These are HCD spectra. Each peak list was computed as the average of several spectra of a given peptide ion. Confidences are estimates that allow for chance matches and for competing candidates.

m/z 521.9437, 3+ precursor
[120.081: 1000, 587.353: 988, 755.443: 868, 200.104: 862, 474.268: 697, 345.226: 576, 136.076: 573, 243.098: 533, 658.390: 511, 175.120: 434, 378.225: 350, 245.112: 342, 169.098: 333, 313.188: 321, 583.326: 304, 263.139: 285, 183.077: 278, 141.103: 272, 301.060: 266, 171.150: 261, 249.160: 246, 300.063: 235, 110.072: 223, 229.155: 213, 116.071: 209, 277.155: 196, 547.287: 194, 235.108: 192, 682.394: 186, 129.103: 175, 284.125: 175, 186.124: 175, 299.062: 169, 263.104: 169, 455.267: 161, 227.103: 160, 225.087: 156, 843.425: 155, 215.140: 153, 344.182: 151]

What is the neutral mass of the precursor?
1562.809 Da = 3 × (m/z − 1.00728).

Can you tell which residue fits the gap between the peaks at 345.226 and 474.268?
Gap 129.042: glutamate (E), residue mass 129.043.

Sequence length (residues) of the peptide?
It contains 14 residues.

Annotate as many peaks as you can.
120.08 imm F | 136.08 imm Y | 141.10 int PA-CO | 169.10 int PA | 175.12 y1 | 183.08 b2-NH3 | 200.10 b2 | 235.11 int YA | 249.16 int LY-CO | 263.10 int FD | 277.16 int LY | 284.13 int DPA | 313.19 b3 | 345.23 y3 | 378.23 y7(2+) | 474.27 y4 | 547.29 b5 | 587.35 y5 | 658.39 y6 | 755.44 y7

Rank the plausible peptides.
AQLYAFDPALEGLR (high, 99%)

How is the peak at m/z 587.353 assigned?
m/z 587.353 is identified as y5, representing the last 5 residues (LEGLR), charge 1+.

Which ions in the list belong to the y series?
y1, y3, y4, y5, y6 and y7.